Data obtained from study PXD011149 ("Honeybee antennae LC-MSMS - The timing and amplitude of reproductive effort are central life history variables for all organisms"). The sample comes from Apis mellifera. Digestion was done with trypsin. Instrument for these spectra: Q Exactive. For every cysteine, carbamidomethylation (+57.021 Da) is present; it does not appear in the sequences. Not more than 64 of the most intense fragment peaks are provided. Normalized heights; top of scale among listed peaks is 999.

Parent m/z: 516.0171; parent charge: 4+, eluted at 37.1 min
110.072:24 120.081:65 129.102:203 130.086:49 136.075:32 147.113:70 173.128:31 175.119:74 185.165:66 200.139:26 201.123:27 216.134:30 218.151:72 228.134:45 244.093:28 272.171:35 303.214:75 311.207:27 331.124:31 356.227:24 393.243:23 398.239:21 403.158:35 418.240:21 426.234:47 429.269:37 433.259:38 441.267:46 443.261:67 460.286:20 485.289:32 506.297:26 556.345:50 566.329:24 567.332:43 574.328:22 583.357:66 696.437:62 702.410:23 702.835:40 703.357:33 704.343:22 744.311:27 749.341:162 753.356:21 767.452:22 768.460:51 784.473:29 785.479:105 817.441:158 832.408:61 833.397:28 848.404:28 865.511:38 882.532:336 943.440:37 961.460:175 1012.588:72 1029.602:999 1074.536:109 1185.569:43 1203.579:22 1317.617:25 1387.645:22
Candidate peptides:
1. SKLNITSNELEEERAEAK | near certain
Theoretical neutral mass: 2060.0386 Da
Matched intensity: 30%
Bond coverage: 12 of 17
Precursor neutral mass: 2060.039 Da
Annotated peaks:
129.10 → y1-H2O
961.46 → y8
1074.54 → y9
218.15 → y2
147.11 → y1
443.26 → b4
832.41 → y7
556.35 → b5
130.09 → y1-NH3
426.23 → b4-NH3
1185.57 → y10-H2O
702.84 → y12++
943.44 → y8-H2O
331.12 → SNE internal
216.13 → b2
311.21 → b3-H2O
201.12 → y2-NH3
200.14 → y2-H2O
1317.62 → y11
356.23 → KLN internal
1203.58 → y10
1387.65 → y12-NH3
574.33 → y5
753.36 → y13++